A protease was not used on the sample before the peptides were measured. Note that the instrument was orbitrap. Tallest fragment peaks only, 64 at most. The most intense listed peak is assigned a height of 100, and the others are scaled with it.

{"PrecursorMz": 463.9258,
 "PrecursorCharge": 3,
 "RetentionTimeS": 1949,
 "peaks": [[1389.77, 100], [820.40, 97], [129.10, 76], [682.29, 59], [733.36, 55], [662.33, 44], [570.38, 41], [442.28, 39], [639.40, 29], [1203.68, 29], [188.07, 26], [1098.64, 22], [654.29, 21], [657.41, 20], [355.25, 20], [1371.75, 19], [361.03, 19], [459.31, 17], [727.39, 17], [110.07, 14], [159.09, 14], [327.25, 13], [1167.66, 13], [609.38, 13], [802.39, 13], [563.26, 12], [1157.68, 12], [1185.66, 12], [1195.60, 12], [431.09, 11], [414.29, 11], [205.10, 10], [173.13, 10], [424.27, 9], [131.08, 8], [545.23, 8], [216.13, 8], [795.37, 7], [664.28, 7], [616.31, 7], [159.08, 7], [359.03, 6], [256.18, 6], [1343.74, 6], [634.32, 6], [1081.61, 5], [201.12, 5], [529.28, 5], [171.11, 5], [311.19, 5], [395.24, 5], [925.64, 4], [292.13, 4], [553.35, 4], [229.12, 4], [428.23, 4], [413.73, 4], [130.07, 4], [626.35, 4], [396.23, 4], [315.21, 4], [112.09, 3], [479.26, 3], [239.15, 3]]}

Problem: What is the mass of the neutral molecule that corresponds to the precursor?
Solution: Result 1388.756 Da; calc: (m/z − 1.00728) × 3.

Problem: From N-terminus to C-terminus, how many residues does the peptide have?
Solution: Length: 12 residues.

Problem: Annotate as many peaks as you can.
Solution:
y1 +W	205.10
y2 +S	292.13
y4 +RD	563.26
y5 +V	662.33
y6 +A	733.36
y7 +S	820.40
b2 +RV	256.18
b3 +V	355.25
b4 +S	442.28
b5 +K	570.38
b6 +S	657.41
b10	1098.64
b11 +S	1185.66
y7-18	802.39
b2-17	239.15
b4-18	424.27
b5-17	553.35
b6-18	639.40
b10-17	1081.61
b11-18	1167.66
a3	327.25
a4	414.29
a11	1157.68
p	1389.77
int SA-28	131.08
int SA	159.08
int AV	171.11
int SK	216.13
immonium R-17	112.09
immonium W	159.09

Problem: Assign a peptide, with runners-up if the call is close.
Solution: RVVSKSAVRDSW, confident, 99%

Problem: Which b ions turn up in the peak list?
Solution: b2, b3, b4, b5, b6, b10 and b11.

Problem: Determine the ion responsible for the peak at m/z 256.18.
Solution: m/z 256.18 corresponds to b2, i.e. the first 2 residues (RV), charge 1+.